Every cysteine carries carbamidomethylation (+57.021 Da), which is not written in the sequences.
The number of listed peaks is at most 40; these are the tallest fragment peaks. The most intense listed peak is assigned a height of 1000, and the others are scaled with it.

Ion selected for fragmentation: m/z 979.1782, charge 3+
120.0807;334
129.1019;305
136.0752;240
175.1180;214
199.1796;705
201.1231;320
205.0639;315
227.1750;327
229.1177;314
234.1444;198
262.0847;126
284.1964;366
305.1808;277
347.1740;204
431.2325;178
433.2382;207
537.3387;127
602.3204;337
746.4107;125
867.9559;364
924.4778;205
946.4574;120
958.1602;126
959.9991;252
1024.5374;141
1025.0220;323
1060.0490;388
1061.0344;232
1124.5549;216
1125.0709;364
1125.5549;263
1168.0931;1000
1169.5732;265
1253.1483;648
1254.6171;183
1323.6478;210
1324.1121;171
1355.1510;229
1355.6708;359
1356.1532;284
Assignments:
mz,ion
234.14,y2 +SK
305.18,y3 +A
433.24,y4 +Q
746.41,y13 2+
867.96,y16 2+ +GAD
960.00,y18 2+ +AI
1024.54,y19 2+ +E
1060.05,y20 2+ +A
1168.09,y22 2+ +SE
1253.15,y24 2+ +GL
1355.15,y26 2+ +GM[Oxidation]
227.18,b2 +LL
284.20,b3 +G
431.23,b4 +M[Oxidation]
129.10,y1-H2O
537.34,b6-CH4SO
199.18,a2
201.12,internal LS
205.06,internal GM[Oxidation]
262.08,internal GM[Oxidation]G
120.08,F immonium
Possible peptides:
#1 LLGM[Oxidation]GLSEAEAIGADSARFEELLLQASK [90%]
Modifications: oxidation on M4
Chemical formula: C127H211N33O44S
Backbone bonds with an ion: 12 of 27
From protein: PIH1 domain-containing protein 1 (PIH1D1, Q9NWS0)
Position in protein: 6-33
Species: Homo sapiens
Precursor neutral mass: 2934.513 Da
Residues the ladder does not order: G5-L6, S7-E8, A11-I12, G13-D15, S16-L24, S27-K28

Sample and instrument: The analysed material came from Homo sapiens. The sample: strain: primary erythroid progenitor (CFU-E) cells; material: whole cell lysate; clinical group: healthy donor; treatment: unstimulated, growth factor deprived; method: label-free LC-MS/MS, Q Exactive. Digestion was done with trypsin. Peptide fragmentation: HCD.